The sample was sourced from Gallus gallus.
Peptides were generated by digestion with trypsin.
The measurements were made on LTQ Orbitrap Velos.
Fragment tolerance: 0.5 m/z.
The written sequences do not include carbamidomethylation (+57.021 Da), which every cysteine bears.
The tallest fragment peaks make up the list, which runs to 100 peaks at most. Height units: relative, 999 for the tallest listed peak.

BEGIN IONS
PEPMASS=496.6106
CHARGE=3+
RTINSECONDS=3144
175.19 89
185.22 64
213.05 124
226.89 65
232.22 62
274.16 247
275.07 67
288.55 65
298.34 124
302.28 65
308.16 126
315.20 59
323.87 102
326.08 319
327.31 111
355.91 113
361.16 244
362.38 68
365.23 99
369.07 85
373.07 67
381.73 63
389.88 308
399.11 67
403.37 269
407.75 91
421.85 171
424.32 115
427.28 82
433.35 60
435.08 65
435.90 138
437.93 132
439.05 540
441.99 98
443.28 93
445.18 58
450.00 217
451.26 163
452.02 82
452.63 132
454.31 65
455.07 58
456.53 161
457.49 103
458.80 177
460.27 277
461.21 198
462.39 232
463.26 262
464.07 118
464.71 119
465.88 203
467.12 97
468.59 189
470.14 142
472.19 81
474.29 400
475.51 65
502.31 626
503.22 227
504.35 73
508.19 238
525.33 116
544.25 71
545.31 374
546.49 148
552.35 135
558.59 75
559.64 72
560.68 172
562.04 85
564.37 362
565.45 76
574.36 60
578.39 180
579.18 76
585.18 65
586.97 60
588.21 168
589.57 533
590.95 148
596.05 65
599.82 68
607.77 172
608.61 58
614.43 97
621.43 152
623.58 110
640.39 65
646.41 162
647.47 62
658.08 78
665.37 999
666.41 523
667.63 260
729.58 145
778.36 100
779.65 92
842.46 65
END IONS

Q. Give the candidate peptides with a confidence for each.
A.
- RLGESADLTAISVR	0.99

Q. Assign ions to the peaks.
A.
175.19 → y1
274.16 → y2
361.16 → y3
365.23 → b7 2+
421.85 → b8 2+
437.93 → y8 2+
472.19 → b9 2+
474.29 → y4
545.31 → y5
546.49 → y5 iso1
564.37 → b11 2+
607.77 → b12 2+
614.43 → b6
646.41 → y6
647.47 → y6 iso1
842.46 → b8

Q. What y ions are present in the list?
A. y1, y2, y3, y4, y5, y6 and y8.